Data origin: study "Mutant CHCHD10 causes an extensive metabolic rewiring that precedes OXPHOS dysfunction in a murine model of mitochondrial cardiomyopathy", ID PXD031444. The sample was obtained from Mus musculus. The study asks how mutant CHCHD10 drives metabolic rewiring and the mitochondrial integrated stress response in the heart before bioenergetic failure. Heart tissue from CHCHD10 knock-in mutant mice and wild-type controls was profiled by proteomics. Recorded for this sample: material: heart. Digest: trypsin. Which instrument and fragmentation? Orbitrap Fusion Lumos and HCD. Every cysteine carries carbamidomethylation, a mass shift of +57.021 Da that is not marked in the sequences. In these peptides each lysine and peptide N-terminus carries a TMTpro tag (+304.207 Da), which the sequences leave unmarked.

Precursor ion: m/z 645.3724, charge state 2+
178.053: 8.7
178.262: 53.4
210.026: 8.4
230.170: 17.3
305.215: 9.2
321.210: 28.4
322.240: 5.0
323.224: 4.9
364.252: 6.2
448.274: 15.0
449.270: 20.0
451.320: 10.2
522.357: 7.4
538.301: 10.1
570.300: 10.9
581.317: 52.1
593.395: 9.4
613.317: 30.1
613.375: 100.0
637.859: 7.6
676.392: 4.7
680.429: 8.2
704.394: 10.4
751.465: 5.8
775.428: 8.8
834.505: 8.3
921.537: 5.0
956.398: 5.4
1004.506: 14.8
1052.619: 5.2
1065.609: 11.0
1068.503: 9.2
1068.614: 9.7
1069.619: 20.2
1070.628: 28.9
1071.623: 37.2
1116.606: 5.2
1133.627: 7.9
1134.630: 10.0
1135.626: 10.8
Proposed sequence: SM[Oxidation]ASAAK
Confidence in the match: probable, 90%
Modifications: oxidation on M2
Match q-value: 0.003
Protein: Cytochrome c oxidase subunit 6A2, mitochondrial (Cox6a2, P43023)
Protein positions: 11-17
Protein's organism: Mus musculus
Neutral mass: 1288.730 Da
Residues whose order the peaks leave open: S1-M2
Marked peaks: 613.375 parent-CH4SO++, 704.394 b(5)-CH4SO, 451.320 y(1), 593.395 y(3), 305.215 cleaved tag, 775.428 b(6)-CH4SO, 834.505 y(6)-CH4SO, 680.429 y(4), 522.357 y(2), 364.252 a(1), 751.465 y(5)